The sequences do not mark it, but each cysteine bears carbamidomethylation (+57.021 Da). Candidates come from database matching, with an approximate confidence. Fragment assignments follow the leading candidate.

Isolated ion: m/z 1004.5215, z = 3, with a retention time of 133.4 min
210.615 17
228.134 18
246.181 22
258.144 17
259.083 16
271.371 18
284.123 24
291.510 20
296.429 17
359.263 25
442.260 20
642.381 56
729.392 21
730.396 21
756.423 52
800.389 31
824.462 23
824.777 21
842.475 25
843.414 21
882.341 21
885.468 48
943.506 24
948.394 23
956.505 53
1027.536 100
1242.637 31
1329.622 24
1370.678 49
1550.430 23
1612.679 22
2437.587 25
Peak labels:
- 246.181: y2 +VK
- 359.263: y3 +I
- 642.381: y6 +PDA
- 756.423: y7 +N
- 885.468: y8 +E
- 956.505: y9 +A
- 1027.536: y10 +A
- 1370.678: y13 +EDV
- 729.392: b7
- 842.475: b8 +I
- 824.462: b8-18
- 228.134: NI internal
- 258.144: IGS internal
- 284.123: PDA internal
Match: SFQGPVLIGSSQGGVNIEDVAAENPDAIVK
Confidence: 90%
Runners-up: -
Calculated mass: 3010.5247 Da
Precursor mass error: +5.9 ppm
Bonds covered: 10 of 29
Organism: Sparus aurata
Neutral mass: 3010.543 Da
Order not shown by the fragments: S1-L7, G9-I17, E18-V20, P25-A27, V29-K30

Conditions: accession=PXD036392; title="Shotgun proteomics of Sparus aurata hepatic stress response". The sample under study is from Sparus aurata. Digestion of the proteins employed trypsin. The instrument in this experiment was Q Exactive.